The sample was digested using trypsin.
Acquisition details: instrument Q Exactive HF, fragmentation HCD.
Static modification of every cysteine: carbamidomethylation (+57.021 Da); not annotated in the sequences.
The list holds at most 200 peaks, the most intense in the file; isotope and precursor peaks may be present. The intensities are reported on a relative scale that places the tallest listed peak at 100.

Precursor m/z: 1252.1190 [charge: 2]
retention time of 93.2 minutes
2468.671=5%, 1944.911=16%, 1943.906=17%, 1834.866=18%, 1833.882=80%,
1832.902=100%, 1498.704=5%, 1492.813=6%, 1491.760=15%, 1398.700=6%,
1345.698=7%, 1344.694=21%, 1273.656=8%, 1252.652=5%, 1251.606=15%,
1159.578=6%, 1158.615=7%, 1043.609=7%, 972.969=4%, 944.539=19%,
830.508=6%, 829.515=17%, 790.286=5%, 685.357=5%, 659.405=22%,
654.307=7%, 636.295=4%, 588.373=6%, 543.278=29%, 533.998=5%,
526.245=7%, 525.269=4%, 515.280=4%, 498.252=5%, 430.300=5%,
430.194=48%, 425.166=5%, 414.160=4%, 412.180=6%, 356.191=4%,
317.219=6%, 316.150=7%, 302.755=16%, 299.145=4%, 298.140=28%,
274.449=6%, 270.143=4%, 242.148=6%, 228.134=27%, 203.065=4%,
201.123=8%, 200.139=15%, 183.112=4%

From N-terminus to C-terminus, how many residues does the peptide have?
Number of residues: 24.

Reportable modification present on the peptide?
The answer is no.

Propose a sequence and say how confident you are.
DSINIQPDEFADDVDAVASALGLK
Probability correct: 99%

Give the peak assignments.
| m/z | ion |
|---|---|
| 1832.90 | y18 |
| 430.19 | b4 |
| 543.28 | b5 |
| 298.14 | b3-H2O |
| 228.13 | internal IN |
| 659.41 | y7 |
| 1344.69 | y14 |
| 944.54 | y10 |
| 829.52 | y9 |
| 1943.91 | y19-NH3 |
| 1944.91 | y19-NH3 13C |
| 1491.76 | y15 |
| 200.14 | internal IN-CO |
| 1273.66 | y13 |
| 201.12 | internal SI |
| 654.31 | b6-NH3 |
| 1043.61 | y11 |
| 316.15 | b3 |
| 526.25 | b5-NH3 |
| 1345.70 | y14 13C |
| 1158.62 | y12 |
| 242.15 | internal IQ |
| 412.18 | b4-H2O |
| 588.37 | y6 |
| 317.22 | y3 |
| 430.30 | y4 |
| 515.28 | a5 |
| 203.07 | b2 |
| 525.27 | b5-H2O |
| 299.15 | b3-H2O 13C |
| 356.19 | internal NIQ |
| 183.11 | internal SI-H2O |

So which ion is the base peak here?
What appears at m/z 1832.902 is y18, namely the last 18 residues (PDEFADDVDAVASALGLK), charge 1+.